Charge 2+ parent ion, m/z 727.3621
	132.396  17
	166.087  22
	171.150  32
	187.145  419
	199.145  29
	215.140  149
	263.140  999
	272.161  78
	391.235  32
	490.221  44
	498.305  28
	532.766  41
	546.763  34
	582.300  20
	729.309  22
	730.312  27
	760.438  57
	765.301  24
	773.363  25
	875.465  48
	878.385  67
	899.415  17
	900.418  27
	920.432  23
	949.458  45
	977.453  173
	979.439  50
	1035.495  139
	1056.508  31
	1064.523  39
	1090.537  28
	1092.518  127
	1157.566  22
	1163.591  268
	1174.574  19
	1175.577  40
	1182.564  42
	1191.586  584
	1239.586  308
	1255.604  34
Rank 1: TLGFC(+57.02)DERLVPF
Confidence: very high
Lower-ranked matches: none found
Modifications: carbamidomethylation on C5
Chemical formula: C66H100N16O19S
Precursor mass error: +1.7 ppm
Bonds covered: 9 of 11
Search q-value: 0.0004
Organism: Homo sapiens
Order not shown by the fragments: T1-L2, E7-R8
Peak annotations: [(166.087, "y1 +F"), (263.140, "y2 +P"), (760.438, "y6"), (875.465, "y7 +D"), (1035.495, "y8 +C(+57.02)"), (1182.564, "y9 +F"), (1239.586, "y10 +G"), (215.140, "b2 +TL"), (272.161, "b3 +G"), (979.439, "b8"), (490.221, "b8^2"), (1092.518, "b9 +L"), (546.763, "b9^2"), (1191.586, "b10 +V"), (187.145, "a2"), (1064.523, "a9"), (1163.591, "a10"), (498.305, "int. ERLV")]

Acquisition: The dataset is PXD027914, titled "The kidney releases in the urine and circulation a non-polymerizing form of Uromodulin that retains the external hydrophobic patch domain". The sample material stems from Homo sapiens. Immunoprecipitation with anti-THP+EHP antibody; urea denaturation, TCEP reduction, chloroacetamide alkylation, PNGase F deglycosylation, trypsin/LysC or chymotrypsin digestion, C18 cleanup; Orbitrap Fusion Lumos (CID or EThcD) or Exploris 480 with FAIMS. The sample: method: Orbitrap Fusion Lumos, chymotrypsin digest, EThcD. Protein cleavage by chymotrypsin. Acquired with HCD fragmentation.